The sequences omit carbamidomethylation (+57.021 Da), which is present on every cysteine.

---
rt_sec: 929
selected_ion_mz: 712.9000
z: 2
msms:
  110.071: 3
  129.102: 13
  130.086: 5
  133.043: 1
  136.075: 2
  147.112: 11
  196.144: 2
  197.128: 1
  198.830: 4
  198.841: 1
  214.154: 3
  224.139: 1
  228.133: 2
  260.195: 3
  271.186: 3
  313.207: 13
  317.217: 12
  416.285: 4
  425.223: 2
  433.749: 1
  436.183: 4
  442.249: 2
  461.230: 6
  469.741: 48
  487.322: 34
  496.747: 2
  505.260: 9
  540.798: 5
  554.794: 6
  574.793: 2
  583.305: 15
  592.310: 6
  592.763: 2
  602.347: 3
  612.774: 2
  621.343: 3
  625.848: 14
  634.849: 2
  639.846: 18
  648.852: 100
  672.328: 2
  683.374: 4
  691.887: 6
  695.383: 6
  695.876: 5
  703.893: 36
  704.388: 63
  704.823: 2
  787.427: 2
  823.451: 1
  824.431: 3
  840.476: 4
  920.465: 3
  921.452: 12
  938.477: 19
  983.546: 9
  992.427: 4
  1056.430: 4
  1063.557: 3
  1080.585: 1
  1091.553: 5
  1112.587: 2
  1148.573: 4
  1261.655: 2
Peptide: RREPVGQDAVGLK
Certainty: high
Next best: none in contention
Calculated mass: 1423.7896 Da | Intensity explained: 68% | Cleavages seen: 10 of 12 | Observed mass: 1423.785 Da
Explained peaks:
y1-H2O+: 129.102
y1-NH3+: 130.086
y1+: 147.112
internal PV: 197.128
internal AVG: 228.133
y2+: 260.195
b2+: 313.207
y3+: 317.217
y4+: 416.285
b3-NH3+: 425.223
b3+: 442.249
b8-NH3++: 461.230
b8++: 469.741
y5+: 487.322
b9-NH3++: 496.747
b9++: 505.260
b10++: 554.794
b11-NH3++: 574.793
b11++: 583.305
y6+: 602.347
b5-NH3+: 621.343
y12-H2O++: 625.848
y12++: 634.849
b12++: 639.846
precursor-H2O++: 703.893
precursor-NH3++: 704.388
y8+: 787.427
b7+: 823.451
b8-H2O+: 920.465
b8-NH3+: 921.452
b8+: 938.477
y10+: 983.546
b10-NH3+: 1091.553
y11+: 1112.587
b11-NH3+: 1148.573
b12-NH3+: 1261.655

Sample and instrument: Organism: Homo sapiens. Experimental condition: strain: HEK293; material: cells; extract: total proteome; method: SILAC labelling; fraction: 10. Cleavage enzyme: trypsin. Fragmented using HCD.